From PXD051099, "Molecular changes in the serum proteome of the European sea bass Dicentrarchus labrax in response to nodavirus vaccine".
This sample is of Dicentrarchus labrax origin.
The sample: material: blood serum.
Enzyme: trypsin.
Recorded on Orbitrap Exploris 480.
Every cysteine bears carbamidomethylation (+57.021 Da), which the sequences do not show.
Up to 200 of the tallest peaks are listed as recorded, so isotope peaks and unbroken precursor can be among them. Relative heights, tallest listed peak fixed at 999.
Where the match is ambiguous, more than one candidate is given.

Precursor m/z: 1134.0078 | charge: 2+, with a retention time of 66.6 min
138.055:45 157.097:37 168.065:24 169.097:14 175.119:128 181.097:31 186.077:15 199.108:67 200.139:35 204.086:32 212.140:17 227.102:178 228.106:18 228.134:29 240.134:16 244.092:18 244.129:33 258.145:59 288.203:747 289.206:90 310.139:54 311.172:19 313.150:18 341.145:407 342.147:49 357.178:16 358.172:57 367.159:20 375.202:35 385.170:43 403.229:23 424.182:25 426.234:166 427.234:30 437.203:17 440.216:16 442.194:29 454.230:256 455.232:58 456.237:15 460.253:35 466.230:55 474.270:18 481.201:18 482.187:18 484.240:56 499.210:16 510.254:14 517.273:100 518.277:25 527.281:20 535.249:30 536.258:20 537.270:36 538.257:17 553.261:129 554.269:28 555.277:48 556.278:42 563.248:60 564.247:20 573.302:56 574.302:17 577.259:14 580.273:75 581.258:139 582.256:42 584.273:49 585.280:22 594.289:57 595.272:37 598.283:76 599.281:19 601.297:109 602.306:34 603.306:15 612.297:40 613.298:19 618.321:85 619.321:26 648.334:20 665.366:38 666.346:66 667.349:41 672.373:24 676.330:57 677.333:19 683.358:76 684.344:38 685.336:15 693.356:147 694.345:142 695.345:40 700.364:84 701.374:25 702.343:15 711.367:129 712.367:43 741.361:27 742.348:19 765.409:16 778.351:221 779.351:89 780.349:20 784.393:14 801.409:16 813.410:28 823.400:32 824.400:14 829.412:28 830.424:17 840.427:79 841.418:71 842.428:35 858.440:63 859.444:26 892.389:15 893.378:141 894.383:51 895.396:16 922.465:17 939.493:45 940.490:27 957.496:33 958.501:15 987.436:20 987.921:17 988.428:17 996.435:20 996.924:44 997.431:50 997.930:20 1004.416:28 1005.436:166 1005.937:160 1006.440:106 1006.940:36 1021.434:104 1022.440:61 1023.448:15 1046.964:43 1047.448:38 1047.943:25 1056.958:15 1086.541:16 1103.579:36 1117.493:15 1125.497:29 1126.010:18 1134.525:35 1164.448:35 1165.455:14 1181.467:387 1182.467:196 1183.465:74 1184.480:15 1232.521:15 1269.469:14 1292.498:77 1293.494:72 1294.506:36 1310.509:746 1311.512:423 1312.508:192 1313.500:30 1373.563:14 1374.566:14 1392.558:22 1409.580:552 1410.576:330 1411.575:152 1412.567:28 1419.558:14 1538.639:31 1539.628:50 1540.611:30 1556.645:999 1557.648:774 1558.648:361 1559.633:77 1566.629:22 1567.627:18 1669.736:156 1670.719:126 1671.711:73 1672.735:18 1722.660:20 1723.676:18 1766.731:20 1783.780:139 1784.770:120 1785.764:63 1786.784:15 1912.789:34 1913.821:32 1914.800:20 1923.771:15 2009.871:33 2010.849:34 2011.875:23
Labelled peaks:
- 157.097: b2
- 175.119: y1
- 181.097: internal TP-18
- 199.108: internal TP
- 200.139: internal NI-28
- 227.102: internal PE
- 228.106: internal PE isotope
- 228.134: internal NI
- 240.134: b3-18
- 244.092: internal EN
- 258.145: b3
- 288.203: y2
- 289.206: y2 isotope
- 341.145: internal PEN
- 342.147: internal PEN isotope
- 357.178: internal ENI
- 375.202: internal NIF
- 385.170: internal GTPE
- 403.229: y3
- 442.194: internal TPEN
- 454.230: internal PENI
- 455.232: internal PENI isotope
- 456.237: internal PENI 2nd isotope
- 460.253: y4
- 466.230: b5-18
- 474.270: internal NIFV
- 484.240: b5
- 517.273: y5
- 518.277: y5 isotope
- 580.273: b6-18
- 581.258: b6-17
- 582.256: b6-17 isotope
- 598.283: b6
- 599.281: b6 isotope
- 601.297: y6-17
- 602.306: y6-17 isotope
- 603.306: y6-17 2nd isotope
- 618.321: y6
- 619.321: y6 isotope
- 693.356: b7-18
- 694.345: b7-17
- 695.345: b7-17 isotope
- 700.364: internal PENIFV
- 701.374: internal PENIFV isotope
- 711.367: b7
- 712.367: b7 isotope
- 778.351: y7
- 779.351: y7 isotope
- 780.349: y7 2nd isotope
- 840.427: b8-18
- 858.440: b8
- 859.444: b8 isotope
- 892.389: y15(2+)
- 893.378: y8
- 894.383: y8 isotope
- 939.493: b9-18
- 940.490: b9-18 isotope
- 957.496: b9
- 958.501: b9 isotope
- 996.435: y17-18(2+)
- 996.924: y17-17(2+)
- 997.431: y17-17(2+) isotope
- 997.930: y17-17(2+) 2nd isotope
- 1004.416: y9-17
- 1005.436: y17(2+)
- 1005.937: y17(2+) isotope
- 1006.440: y17(2+) 2nd isotope
- 1006.940: y17(2+) 3rd isotope
- 1021.434: y9
- 1022.440: y9 isotope
- 1023.448: y9 2nd isotope
- 1046.964: y18-18(2+)
- 1047.448: y18-17(2+)
- 1047.943: y18-17(2+) isotope
- 1086.541: b10
- 1125.497: precursor-17(2+)
- 1164.448: y10-17
- 1165.455: y10-17 isotope
- 1181.467: y10
- 1182.467: y10 isotope
- 1183.465: y10 2nd isotope
- 1292.498: y11-18
- 1293.494: y11-18 isotope
- 1294.506: y11-18 2nd isotope
- 1310.509: y11
- 1311.512: y11 isotope
- 1312.508: y11 2nd isotope
- 1313.500: y11 3rd isotope
- 1392.558: y12-17
- 1409.580: y12
- 1410.576: y12 isotope
- 1411.575: y12 2nd isotope
- 1412.567: y12 3rd isotope
- 1538.639: y13-18
- 1539.628: y13-17
- 1556.645: y13
- 1557.648: y13 isotope
- 1558.648: y13 2nd isotope
- 1669.736: y14
- 1766.731: y15-17
- 1783.780: y15
- 1784.770: y15 isotope
- 1785.764: y15 2nd isotope
- 2009.871: y17
Hits:
1) VGTPENIFVECQDCTGGDIR (confidence 0.99)
Formula: C93H147N27O35S2 | Error: +0.7 ppm | Share of listed intensity explained: 80% | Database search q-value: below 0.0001 | Precursor neutral mass: 2266.001 Da